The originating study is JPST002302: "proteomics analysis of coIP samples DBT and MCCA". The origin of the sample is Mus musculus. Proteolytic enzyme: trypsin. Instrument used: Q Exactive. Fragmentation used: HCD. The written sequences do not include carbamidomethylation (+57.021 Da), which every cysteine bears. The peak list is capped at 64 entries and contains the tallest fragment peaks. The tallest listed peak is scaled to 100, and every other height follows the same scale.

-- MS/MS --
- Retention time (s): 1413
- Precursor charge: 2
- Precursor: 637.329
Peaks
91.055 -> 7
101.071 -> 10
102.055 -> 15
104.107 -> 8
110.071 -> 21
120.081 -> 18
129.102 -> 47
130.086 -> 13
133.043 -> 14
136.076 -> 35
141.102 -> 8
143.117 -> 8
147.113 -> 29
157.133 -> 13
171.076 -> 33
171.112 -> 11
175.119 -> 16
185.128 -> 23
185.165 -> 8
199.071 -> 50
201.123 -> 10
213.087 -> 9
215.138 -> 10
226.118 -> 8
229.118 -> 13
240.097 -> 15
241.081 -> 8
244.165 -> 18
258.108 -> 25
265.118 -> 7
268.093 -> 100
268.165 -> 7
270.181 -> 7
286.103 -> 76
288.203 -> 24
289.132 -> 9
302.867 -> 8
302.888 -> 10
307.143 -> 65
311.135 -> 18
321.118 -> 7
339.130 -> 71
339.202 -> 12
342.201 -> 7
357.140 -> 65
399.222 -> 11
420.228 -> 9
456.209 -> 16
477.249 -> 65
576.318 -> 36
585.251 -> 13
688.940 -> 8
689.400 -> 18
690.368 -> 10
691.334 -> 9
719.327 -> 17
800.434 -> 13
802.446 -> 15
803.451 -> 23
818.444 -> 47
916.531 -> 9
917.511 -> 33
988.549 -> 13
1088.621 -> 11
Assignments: y1+ +K 147.113, y2+ +C 307.143, y3+ +L 420.228, y4+ +G 477.249, y5+ +V 576.318, y6+ +I 689.400, y7+ +E 818.444, y8+ +V 917.511, y9+ +A 988.549, b2+ +(+26.02)-DG 199.071, b3+ +S 286.103, b4+ +A 357.140, b5+ +V 456.209, b6+ +E 585.251, y1-H2O+ 129.102, y1-NH3+ 130.086, y2-H2O+ 289.132, y7-H2O+ 800.434, b3-H2O+ 268.093, b4-H2O+ 339.130, a2+ 171.076, a3+ 258.108, int AV-CO 143.117, int AV 171.112, int VE-CO 201.123, int VE 229.118, int IVG 270.181, int VEI 342.201, int EIVG 399.222, imm E 102.055, imm C(cam) 133.043
Peptide: (+26.02)-DGSAVEIVGLCK (90%)
Bond coverage: 10 of 11
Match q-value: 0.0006
Protein: Glycogen debranching enzyme (Agl, F8VPN4)
Protein positions: 1280-1291
Taxon: Mus musculus